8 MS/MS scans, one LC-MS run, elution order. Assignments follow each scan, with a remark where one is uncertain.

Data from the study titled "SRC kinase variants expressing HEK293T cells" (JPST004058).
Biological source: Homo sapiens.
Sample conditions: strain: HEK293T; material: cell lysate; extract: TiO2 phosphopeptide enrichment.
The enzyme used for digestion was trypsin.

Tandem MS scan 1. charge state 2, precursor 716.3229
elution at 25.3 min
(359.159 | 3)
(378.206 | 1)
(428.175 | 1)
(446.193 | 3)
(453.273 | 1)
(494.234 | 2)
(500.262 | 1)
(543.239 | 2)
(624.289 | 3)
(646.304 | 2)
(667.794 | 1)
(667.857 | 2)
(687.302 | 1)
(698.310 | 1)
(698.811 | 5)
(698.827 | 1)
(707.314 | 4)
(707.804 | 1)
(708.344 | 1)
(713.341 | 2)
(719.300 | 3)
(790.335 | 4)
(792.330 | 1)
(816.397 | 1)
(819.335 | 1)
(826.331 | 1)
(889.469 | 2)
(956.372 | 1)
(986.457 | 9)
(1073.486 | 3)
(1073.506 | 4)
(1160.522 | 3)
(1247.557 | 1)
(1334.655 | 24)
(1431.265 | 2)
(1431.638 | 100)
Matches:
1. PSSSSPVAY(+79.97)VETK: 0.90
Chemical formula: C59H95N14O25P
Precursor error: -1.3 ppm
Observed mass: 1430.631 Da
Peak annotations:
(359.159 | 3) = b4
(378.206 | 1) = unknown
(428.175 | 1) = b5-H2O
(446.193 | 3) = b5
(453.273 | 1) = unknown
(494.234 | 2) = unknown
(500.262 | 1) = unknown
(543.239 | 2) = b6
(624.289 | 3) = y11^2+
(646.304 | 2) = unknown
(667.794 | 1) = y12^2+
(667.857 | 2) = unknown
(687.302 | 1) = unknown
(698.310 | 1) = unknown
(698.811 | 5) = unknown
(698.827 | 1) = unknown
(707.314 | 4) = prec-H2O^2+
(707.804 | 1) = prec-NH3^2+
(708.344 | 1) = unknown
(713.341 | 2) = b8
(719.300 | 3) = y5
(790.335 | 4) = y6
(792.330 | 1) = unknown
(816.397 | 1) = unknown
(819.335 | 1) = unknown
(826.331 | 1) = unknown
(889.469 | 2) = unknown
(956.372 | 1) = b9
(986.457 | 9) = y8
(1073.486 | 3) = y9
(1073.506 | 4) = unknown
(1160.522 | 3) = y10
(1247.557 | 1) = y11
(1334.655 | 24) = unknown
(1431.265 | 2) = unknown
(1431.638 | 100) = prec

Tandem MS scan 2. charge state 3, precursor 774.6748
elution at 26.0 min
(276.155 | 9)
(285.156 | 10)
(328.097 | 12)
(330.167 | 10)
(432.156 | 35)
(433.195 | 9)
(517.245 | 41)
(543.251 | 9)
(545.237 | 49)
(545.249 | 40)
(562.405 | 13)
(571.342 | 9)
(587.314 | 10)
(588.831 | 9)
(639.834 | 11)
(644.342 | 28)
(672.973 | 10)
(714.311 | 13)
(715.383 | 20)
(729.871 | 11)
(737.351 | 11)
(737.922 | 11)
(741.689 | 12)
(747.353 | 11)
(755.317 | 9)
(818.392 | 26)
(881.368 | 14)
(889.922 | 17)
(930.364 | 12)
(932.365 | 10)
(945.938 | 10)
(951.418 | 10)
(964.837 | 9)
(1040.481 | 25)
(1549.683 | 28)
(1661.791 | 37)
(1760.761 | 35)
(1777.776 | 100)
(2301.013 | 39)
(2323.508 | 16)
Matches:
1. NEMGIPQQTTS(+79.97)PENAGPQNTK: 0.65
2. NEMGIPQQTT(+79.97)SPENAGPQNTK: 0.15
3. NEMGIPQQT(+79.97)TSPENAGPQNTK: 0.10
The peaks do not settle the modification site.
Observed mass: 2321.003 Da
Peak annotations (first sequence):
(276.155 | 9) = unknown
(285.156 | 10) = y5-H2O^2+
(328.097 | 12) = unknown
(330.167 | 10) = unknown
(432.156 | 35) = b4
(433.195 | 9) = unknown
(517.245 | 41) = a5
(543.251 | 9) = unknown
(545.237 | 49) = b5
(545.249 | 40) = unknown
(562.405 | 13) = unknown
(571.342 | 9) = unknown
(587.314 | 10) = y5
(588.831 | 9) = unknown
(639.834 | 11) = unknown
(644.342 | 28) = y6
(672.973 | 10) = unknown
(714.311 | 13) = unknown
(715.383 | 20) = y7
(729.871 | 11) = unknown
(737.351 | 11) = unknown
(737.922 | 11) = unknown
(741.689 | 12) = unknown
(747.353 | 11) = unknown
(755.317 | 9) = unknown
(818.392 | 26) = unknown
(881.368 | 14) = b8-NH3
(889.922 | 17) = unknown
(930.364 | 12) = unknown
(932.365 | 10) = unknown
(945.938 | 10) = y17^2+
(951.418 | 10) = unknown
(964.837 | 9) = unknown
(1040.481 | 25) = unknown
(1549.683 | 28) = unknown
(1661.791 | 37) = unknown
(1760.761 | 35) = y16-NH3
(1777.776 | 100) = y16
(2301.013 | 39) = unknown
(2323.508 | 16) = unknown

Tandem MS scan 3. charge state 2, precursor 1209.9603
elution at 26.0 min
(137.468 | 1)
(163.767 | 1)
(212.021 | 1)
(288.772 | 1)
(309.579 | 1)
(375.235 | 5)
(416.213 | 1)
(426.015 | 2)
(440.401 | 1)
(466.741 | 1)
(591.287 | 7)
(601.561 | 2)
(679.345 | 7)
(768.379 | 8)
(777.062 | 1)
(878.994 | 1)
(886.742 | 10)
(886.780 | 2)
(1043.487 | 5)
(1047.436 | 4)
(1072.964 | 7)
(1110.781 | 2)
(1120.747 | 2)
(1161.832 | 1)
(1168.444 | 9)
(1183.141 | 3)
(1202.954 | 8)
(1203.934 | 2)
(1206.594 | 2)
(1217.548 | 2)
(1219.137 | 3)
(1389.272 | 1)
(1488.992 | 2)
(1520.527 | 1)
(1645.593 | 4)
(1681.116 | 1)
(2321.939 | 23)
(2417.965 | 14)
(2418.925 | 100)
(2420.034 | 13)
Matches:
1. LPQDHADS(+79.97)C(+57.02)VVSS(+79.97)DDEELSR: 0.30
2. LPQDHADS(+79.97)C(+57.02)VVS(+79.97)SDDEELSR: 0.25
3. LPQDHADSC(+57.02)VVS(+79.97)S(+79.97)DDEELSR: 0.05
4. something else: 0.40
The peaks do not settle the modification site.
Observed mass: 2417.906 Da
Peak annotations (first sequence):
(137.468 | 1) = unknown
(163.767 | 1) = unknown
(212.021 | 1) = unknown
(288.772 | 1) = unknown
(309.579 | 1) = unknown
(375.235 | 5) = y3
(416.213 | 1) = unknown
(426.015 | 2) = unknown
(440.401 | 1) = unknown
(466.741 | 1) = unknown
(591.287 | 7) = b5
(601.561 | 2) = unknown
(679.345 | 7) = unknown
(768.379 | 8) = unknown
(777.062 | 1) = unknown
(878.994 | 1) = unknown
(886.742 | 10) = unknown
(886.780 | 2) = unknown
(1043.487 | 5) = unknown
(1047.436 | 4) = unknown
(1072.964 | 7) = unknown
(1110.781 | 2) = unknown
(1120.747 | 2) = unknown
(1161.832 | 1) = unknown
(1168.444 | 9) = unknown
(1183.141 | 3) = unknown
(1202.954 | 8) = unknown
(1203.934 | 2) = unknown
(1206.594 | 2) = unknown
(1217.548 | 2) = y11-H3PO4
(1219.137 | 3) = unknown
(1389.272 | 1) = unknown
(1488.992 | 2) = unknown
(1520.527 | 1) = unknown
(1645.593 | 4) = unknown
(1681.116 | 1) = unknown
(2321.939 | 23) = unknown
(2417.965 | 14) = unknown
(2418.925 | 100) = prec
(2420.034 | 13) = unknown

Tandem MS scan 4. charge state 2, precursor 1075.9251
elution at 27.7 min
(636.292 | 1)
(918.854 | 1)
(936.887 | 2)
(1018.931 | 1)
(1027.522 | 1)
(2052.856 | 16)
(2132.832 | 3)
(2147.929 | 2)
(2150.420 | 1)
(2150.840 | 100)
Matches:
1. DYLLSES(+79.97)EDEGDNDGERK: 0.30
2. DYLLS(+79.97)ESEDEGDNDGERK: 0.25
3. DY(+79.97)LLSESEDEGDNDGERK: 0.05
4. something else: 0.40
The peaks do not settle the modification site.
Observed mass: 2149.836 Da
Peak annotations (first sequence):
(636.292 | 1) = unknown
(918.854 | 1) = unknown
(936.887 | 2) = y16^2+
(1018.931 | 1) = unknown
(1027.522 | 1) = unknown
(2052.856 | 16) = unknown
(2132.832 | 3) = unknown
(2147.929 | 2) = unknown
(2150.420 | 1) = unknown
(2150.840 | 100) = prec

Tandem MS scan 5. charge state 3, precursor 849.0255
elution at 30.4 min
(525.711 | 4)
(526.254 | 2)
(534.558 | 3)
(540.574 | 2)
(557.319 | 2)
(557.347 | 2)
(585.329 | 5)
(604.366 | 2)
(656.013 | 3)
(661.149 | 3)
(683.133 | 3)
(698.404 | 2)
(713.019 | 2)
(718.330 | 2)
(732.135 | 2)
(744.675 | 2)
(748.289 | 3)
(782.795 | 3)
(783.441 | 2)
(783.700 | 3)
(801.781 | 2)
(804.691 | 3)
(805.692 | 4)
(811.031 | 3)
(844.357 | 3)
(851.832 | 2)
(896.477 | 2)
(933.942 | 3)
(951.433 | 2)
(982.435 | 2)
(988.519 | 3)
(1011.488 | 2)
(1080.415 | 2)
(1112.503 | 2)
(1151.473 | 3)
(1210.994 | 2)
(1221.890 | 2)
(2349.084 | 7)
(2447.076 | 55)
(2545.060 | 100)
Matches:
1. KDIEVLS(+79.97)EDTDY(+79.97)EEDEVTKK: 0.60
2. KDIEVLS(+79.97)EDT(+79.97)DYEEDEVTKK: 0.15
3. KDIEVLSEDT(+79.97)DY(+79.97)EEDEVTKK: 0.10
4. something else: 0.15
The peaks do not settle the modification site.
Observed mass: 2544.055 Da
Peak annotations (first sequence):
(525.711 | 4) = unknown
(526.254 | 2) = unknown
(534.558 | 3) = unknown
(540.574 | 2) = unknown
(557.319 | 2) = unknown
(557.347 | 2) = unknown
(585.329 | 5) = b5
(604.366 | 2) = y5
(656.013 | 3) = unknown
(661.149 | 3) = unknown
(683.133 | 3) = unknown
(698.404 | 2) = b6
(713.019 | 2) = unknown
(718.330 | 2) = unknown
(732.135 | 2) = unknown
(744.675 | 2) = unknown
(748.289 | 3) = unknown
(782.795 | 3) = unknown
(783.441 | 2) = unknown
(783.700 | 3) = unknown
(801.781 | 2) = unknown
(804.691 | 3) = unknown
(805.692 | 4) = unknown
(811.031 | 3) = unknown
(844.357 | 3) = unknown
(851.832 | 2) = unknown
(896.477 | 2) = b8-H3PO4
(933.942 | 3) = unknown
(951.433 | 2) = unknown
(982.435 | 2) = unknown
(988.519 | 3) = unknown
(1011.488 | 2) = b9-H3PO4
(1080.415 | 2) = unknown
(1112.503 | 2) = unknown
(1151.473 | 3) = y18^2+
(1210.994 | 2) = unknown
(1221.890 | 2) = unknown
(2349.084 | 7) = unknown
(2447.076 | 55) = unknown
(2545.060 | 100) = prec

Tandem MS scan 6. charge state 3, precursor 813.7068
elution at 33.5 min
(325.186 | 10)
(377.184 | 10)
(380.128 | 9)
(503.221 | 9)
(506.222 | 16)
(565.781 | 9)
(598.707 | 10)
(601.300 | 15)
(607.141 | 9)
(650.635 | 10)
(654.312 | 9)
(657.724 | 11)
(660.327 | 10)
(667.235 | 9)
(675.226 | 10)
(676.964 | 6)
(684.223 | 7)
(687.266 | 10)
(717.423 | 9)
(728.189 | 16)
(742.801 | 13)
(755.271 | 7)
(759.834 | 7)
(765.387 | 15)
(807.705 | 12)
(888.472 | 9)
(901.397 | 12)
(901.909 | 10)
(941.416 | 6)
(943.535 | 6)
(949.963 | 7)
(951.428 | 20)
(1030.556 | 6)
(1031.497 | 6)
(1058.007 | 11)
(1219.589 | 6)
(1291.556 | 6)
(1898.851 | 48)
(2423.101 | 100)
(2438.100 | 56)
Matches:
1. QPVSEPPADQVASDMPHS(+79.97)PTLR: 0.75
2. QPVSEPPADQVASDMPHSPT(+79.97)LR: 0.05
3. QPVSEPPADQVAS(+79.97)DMPHSPTLR: 0.05
The peaks do not settle the modification site.
Observed mass: 2438.099 Da
Peak annotations (first sequence):
(325.186 | 10) = b3
(377.184 | 10) = unknown
(380.128 | 9) = unknown
(503.221 | 9) = unknown
(506.222 | 16) = unknown
(565.781 | 9) = unknown
(598.707 | 10) = unknown
(601.300 | 15) = unknown
(607.141 | 9) = unknown
(650.635 | 10) = unknown
(654.312 | 9) = unknown
(657.724 | 11) = unknown
(660.327 | 10) = unknown
(667.235 | 9) = unknown
(675.226 | 10) = unknown
(676.964 | 6) = unknown
(684.223 | 7) = unknown
(687.266 | 10) = unknown
(717.423 | 9) = unknown
(728.189 | 16) = unknown
(742.801 | 13) = unknown
(755.271 | 7) = unknown
(759.834 | 7) = y13^2+
(765.387 | 15) = unknown
(807.705 | 12) = prec-H2O^3+
(888.472 | 9) = unknown
(901.397 | 12) = y16^2+
(901.909 | 10) = unknown
(941.416 | 6) = y17-NH3^2+
(943.535 | 6) = unknown
(949.963 | 7) = unknown
(951.428 | 20) = unknown
(1030.556 | 6) = unknown
(1031.497 | 6) = b10-H2O
(1058.007 | 11) = unknown
(1219.589 | 6) = b12
(1291.556 | 6) = y11
(1898.851 | 48) = y17
(2423.101 | 100) = unknown
(2438.100 | 56) = unknown

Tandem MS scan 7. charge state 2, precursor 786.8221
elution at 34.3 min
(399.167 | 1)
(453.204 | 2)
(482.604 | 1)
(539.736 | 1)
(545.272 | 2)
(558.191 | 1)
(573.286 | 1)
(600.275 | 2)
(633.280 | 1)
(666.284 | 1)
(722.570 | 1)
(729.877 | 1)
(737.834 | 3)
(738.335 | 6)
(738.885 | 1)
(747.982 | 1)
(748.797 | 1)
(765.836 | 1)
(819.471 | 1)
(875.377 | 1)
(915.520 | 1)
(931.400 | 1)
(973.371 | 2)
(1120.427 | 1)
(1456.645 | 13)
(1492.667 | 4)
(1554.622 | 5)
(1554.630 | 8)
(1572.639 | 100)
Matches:
1. HSDLFSSSS(+79.97)PWDK: 0.45
2. HSDLFS(+79.97)SSSPWDK: 0.15
3. HSDLFSSS(+79.97)SPWDK: 0.15
4. HSDLFSS(+79.97)SSPWDK: 0.15
The peaks do not settle the modification site.
Observed mass: 1571.630 Da
Peak annotations (first sequence):
(399.167 | 1) = unknown
(453.204 | 2) = b4
(482.604 | 1) = unknown
(539.736 | 1) = unknown
(545.272 | 2) = y4
(558.191 | 1) = unknown
(573.286 | 1) = unknown
(600.275 | 2) = b5
(633.280 | 1) = unknown
(666.284 | 1) = unknown
(722.570 | 1) = unknown
(729.877 | 1) = unknown
(737.834 | 3) = prec-H3PO4^2+
(738.335 | 6) = unknown
(738.885 | 1) = unknown
(747.982 | 1) = unknown
(748.797 | 1) = unknown
(765.836 | 1) = unknown
(819.471 | 1) = unknown
(875.377 | 1) = y8-H3PO4
(915.520 | 1) = unknown
(931.400 | 1) = unknown
(973.371 | 2) = y8
(1120.427 | 1) = y9
(1456.645 | 13) = unknown
(1492.667 | 4) = unknown
(1554.622 | 5) = unknown
(1554.630 | 8) = unknown
(1572.639 | 100) = prec

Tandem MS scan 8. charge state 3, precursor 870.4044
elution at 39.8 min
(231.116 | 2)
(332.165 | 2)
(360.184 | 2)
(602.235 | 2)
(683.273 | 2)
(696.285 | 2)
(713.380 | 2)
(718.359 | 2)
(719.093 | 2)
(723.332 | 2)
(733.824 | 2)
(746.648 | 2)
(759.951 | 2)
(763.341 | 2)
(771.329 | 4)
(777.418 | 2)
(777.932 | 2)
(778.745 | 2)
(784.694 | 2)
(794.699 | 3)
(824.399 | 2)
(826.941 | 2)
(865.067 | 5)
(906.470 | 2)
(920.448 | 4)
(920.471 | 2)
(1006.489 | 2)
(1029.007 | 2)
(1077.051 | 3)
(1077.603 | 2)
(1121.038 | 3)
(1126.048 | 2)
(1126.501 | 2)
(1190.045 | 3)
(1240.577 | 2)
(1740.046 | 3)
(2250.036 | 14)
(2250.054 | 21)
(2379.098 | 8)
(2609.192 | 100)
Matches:
1. MVEPENAVTITPLRPEDDYS(+79.97)PR: 0.65
2. MVEPENAVTITPLRPEDDY(+79.97)SPR: 0.25
The peaks do not settle the modification site.
Observed mass: 2608.191 Da
Peak annotations (first sequence):
(231.116 | 2) = b2
(332.165 | 2) = a3
(360.184 | 2) = unknown
(602.235 | 2) = y4
(683.273 | 2) = b6-NH3
(696.285 | 2) = unknown
(713.380 | 2) = unknown
(718.359 | 2) = unknown
(719.093 | 2) = unknown
(723.332 | 2) = unknown
(733.824 | 2) = unknown
(746.648 | 2) = unknown
(759.951 | 2) = unknown
(763.341 | 2) = y12^2+
(771.329 | 4) = b7
(777.418 | 2) = unknown
(777.932 | 2) = unknown
(778.745 | 2) = unknown
(784.694 | 2) = unknown
(794.699 | 3) = unknown
(824.399 | 2) = unknown
(826.941 | 2) = unknown
(865.067 | 5) = unknown
(906.470 | 2) = y16-H3PO4^2+
(920.448 | 4) = unknown
(920.471 | 2) = unknown
(1006.489 | 2) = unknown
(1029.007 | 2) = unknown
(1077.051 | 3) = unknown
(1077.603 | 2) = unknown
(1121.038 | 3) = unknown
(1126.048 | 2) = unknown
(1126.501 | 2) = unknown
(1190.045 | 3) = y20^2+
(1240.577 | 2) = unknown
(1740.046 | 3) = unknown
(2250.036 | 14) = y19
(2250.054 | 21) = unknown
(2379.098 | 8) = y20
(2609.192 | 100) = prec